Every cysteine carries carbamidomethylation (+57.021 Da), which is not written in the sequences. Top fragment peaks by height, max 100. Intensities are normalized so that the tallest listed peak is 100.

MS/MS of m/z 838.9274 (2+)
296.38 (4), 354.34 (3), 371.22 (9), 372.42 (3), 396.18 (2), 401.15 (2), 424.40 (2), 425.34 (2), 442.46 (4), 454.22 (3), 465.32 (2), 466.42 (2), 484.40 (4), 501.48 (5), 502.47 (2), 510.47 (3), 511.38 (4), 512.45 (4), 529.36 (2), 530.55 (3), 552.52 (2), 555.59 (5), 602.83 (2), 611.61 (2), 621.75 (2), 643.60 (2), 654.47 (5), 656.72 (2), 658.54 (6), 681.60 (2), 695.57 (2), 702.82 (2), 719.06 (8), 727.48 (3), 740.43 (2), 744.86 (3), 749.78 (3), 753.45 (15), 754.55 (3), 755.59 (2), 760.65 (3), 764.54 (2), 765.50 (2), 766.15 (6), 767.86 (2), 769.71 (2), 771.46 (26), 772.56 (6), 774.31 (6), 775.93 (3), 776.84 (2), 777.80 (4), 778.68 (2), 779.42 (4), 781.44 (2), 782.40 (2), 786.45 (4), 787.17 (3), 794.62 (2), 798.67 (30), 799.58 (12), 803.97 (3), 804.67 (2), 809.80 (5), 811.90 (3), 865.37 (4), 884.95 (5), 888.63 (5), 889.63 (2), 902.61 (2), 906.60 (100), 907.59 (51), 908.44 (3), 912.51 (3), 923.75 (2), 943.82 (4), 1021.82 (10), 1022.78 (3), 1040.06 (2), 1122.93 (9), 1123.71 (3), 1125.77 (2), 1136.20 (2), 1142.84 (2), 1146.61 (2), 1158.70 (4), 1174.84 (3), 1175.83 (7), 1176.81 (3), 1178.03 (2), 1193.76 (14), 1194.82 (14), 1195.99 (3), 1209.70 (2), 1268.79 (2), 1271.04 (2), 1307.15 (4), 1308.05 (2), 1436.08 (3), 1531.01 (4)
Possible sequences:
1) IQEIATDPGAEKNYK - confident
Error: -0.9 ppm
Matched intensity: 51%
Backbone bonds with an ion: 9 of 14
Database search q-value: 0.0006
Neutral mass: 1675.840 Da
Residues the ladder does not order: I1-E3, P8-A10, N13-Y14
Annotation:
m/z 354.34: b3-17
m/z 371.22: b3
m/z 372.42: b3 M+1
m/z 424.40: y3
m/z 466.42: b4-18
m/z 484.40: b4
m/z 552.52: y4
m/z 555.59: b5
m/z 681.60: y5
m/z 753.45: b7-18
m/z 771.46: b7
m/z 772.56: b7 M+1
m/z 888.63: y8-18
m/z 906.60: y8
m/z 907.59: y8 M+1
m/z 1021.82: y9
m/z 1022.78: y9 M+1
m/z 1122.93: y10
m/z 1125.77: b11
m/z 1175.83: y11-18
m/z 1193.76: y11
m/z 1531.01: b14

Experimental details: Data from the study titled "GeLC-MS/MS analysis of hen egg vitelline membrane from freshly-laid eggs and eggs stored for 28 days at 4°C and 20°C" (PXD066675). Species of origin: Gallus gallus. Sample conditions: strain: Lohmann Tradition laying hens; material: egg vitelline membrane; time: 28 days storage; treatment: storage at 4 °C. The protein sample was treated with trypsin for digestion. Acquired on LTQ Orbitrap Velos. Fragments were measured at unit resolution, so match them within 0.5 m/z.